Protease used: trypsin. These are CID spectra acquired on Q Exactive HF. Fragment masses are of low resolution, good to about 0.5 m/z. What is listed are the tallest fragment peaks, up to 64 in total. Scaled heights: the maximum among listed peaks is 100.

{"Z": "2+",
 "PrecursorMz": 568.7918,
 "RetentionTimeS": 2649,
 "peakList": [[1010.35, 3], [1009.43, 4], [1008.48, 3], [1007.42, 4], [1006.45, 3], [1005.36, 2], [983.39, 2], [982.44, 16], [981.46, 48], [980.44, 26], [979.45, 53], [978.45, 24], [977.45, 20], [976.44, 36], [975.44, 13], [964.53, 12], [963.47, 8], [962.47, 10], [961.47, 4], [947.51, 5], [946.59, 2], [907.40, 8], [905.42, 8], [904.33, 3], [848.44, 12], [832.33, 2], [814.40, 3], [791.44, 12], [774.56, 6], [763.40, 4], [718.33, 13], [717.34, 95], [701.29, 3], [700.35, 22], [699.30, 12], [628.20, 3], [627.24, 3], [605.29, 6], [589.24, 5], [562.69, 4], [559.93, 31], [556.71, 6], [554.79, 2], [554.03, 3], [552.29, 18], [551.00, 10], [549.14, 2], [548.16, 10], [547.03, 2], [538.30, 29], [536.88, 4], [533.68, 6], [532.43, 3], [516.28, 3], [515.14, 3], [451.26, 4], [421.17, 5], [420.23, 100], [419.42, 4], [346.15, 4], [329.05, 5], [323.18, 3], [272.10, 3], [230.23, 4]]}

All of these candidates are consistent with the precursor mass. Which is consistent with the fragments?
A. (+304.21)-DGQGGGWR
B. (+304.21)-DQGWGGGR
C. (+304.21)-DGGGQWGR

B
Number of matched b and y ions: 5 for A, 11 for B and 4 for C.

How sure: 99%
Fragment matches:
- y4, 346.15
- y6, 589.24
- y7, 717.34
- b1, 420.23
- b2, 548.16
- b3, 605.29
- b4, 791.44
- b5, 848.44
- b6, 905.42
- b7, 962.47
- y3-NH3, 272.10
- y5-NH3, 515.14
- y7-H2O, 699.30
- y7-NH3, 700.35
- a4, 763.40
- parent-H2O²⁺, 559.93
- b1 isotope, 421.17
- b2 isotope, 549.14
- y7-NH3 isotope, 701.29
- y7 isotope, 718.33
- b7 isotope, 963.47